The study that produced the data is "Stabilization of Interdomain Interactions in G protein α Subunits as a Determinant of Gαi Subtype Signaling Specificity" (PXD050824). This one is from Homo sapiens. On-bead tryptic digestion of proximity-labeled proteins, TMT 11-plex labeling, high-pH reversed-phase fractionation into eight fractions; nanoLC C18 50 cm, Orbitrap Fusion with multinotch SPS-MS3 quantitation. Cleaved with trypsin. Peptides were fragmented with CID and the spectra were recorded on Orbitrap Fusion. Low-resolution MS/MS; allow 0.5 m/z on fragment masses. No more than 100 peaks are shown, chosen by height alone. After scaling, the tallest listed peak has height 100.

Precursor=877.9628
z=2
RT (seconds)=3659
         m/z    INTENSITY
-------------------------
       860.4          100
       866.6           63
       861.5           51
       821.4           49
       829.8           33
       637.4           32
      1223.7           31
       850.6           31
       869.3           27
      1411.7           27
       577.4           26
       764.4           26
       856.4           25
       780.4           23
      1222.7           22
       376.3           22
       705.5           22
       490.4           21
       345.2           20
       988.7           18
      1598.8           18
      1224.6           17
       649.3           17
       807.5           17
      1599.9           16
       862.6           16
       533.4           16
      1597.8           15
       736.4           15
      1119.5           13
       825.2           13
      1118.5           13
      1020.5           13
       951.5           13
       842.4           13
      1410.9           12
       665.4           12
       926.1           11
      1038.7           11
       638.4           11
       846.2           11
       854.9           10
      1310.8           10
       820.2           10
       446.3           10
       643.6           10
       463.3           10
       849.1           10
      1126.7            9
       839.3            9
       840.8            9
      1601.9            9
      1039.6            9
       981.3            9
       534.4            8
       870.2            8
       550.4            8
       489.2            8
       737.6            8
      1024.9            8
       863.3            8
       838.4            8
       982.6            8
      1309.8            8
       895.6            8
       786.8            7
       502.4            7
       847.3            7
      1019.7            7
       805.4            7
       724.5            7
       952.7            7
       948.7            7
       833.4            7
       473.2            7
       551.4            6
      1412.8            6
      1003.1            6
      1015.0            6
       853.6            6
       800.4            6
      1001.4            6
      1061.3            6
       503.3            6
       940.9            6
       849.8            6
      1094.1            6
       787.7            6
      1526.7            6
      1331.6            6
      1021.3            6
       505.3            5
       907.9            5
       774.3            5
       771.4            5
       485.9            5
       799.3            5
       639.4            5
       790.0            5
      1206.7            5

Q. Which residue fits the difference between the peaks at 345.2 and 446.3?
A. The spacing comes out at 101.1. That corresponds to threonine (T), residue mass 101.0.

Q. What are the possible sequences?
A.
#1 [TMT6plex]-DTSPSSGSAVSSSK[TMT6plex] 99%

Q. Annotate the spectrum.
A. y1+ = 376.3, y2+ = 463.3, y3+ = 550.4, y4+ = 637.4, y5+ = 736.4, y6+ = 807.5, y8+ = 951.5, y9+ = 1038.7, y11+ = 1222.7, y12+ = 1309.8, y13+ = 1410.9, b1+ = 345.2, b2+ = 446.3, b10+ = 1118.5, y9-H2O+ = 1020.5, a3+ = 505.3, a7+ = 833.4, b3+ or y3-NH3+ = 533.4, precursor-H2O++ = 869.3, y4+ M+1 = 638.4, y9+ M+1 = 1039.6

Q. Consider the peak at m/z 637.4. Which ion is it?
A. m/z 637.4 = y4+; the last 4 residues (SSSK), charge 1+.